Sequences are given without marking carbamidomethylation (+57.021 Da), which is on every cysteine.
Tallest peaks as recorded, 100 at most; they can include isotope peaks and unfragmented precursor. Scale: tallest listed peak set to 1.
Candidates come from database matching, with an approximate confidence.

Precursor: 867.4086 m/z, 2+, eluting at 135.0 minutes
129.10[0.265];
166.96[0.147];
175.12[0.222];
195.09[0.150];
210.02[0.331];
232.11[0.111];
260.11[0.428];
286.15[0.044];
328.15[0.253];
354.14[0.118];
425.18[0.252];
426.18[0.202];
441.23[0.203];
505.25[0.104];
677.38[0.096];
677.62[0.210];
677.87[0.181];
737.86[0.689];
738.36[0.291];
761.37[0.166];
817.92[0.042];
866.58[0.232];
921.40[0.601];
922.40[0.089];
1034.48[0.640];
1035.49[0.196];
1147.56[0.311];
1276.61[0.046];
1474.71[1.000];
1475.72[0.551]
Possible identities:
* VCPTEILCQQACVR (99%)
Precursor error: -1.9 ppm; Share of listed intensity explained: 72%; Bonds covered: 8 of 13; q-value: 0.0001; Protein: dihydrouracil dehydrogenase (NAD(+)) (pydX, Q88FQ1); Position in protein: 91-104; Precursor neutral mass: 1732.803 Da
What each peak is:
- 175.12: y1+
- 232.11: a2+
- 260.11: b2+
- 328.15: internal PTE
- 441.23: internal PTEI
- 505.25: y4+
- 737.86: y12++
- 738.36: y12++ iso1
- 761.37: y6+
- 921.40: y7+
- 922.40: y7+ iso1
- 1034.48: y8+
- 1035.49: y8+ iso1
- 1147.56: y9+
- 1276.61: y10+
- 1474.71: y12+
- 1475.72: y12+ iso1

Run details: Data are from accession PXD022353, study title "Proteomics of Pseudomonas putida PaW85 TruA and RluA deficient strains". The biological material was derived from Pseudomonas putida KT2440. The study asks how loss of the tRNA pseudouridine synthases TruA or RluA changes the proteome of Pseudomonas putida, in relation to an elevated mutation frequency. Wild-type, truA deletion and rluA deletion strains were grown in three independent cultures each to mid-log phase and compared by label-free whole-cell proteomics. Sample details: strain: PaW85 (KT2440 isogenic); material: whole cells; genotype: rluA deletion; medium: M9 glucose + casamino acids; time: mid-log phase. The protein sample was treated with trypsin for digestion. Note that the instrument was LTQ Orbitrap XL.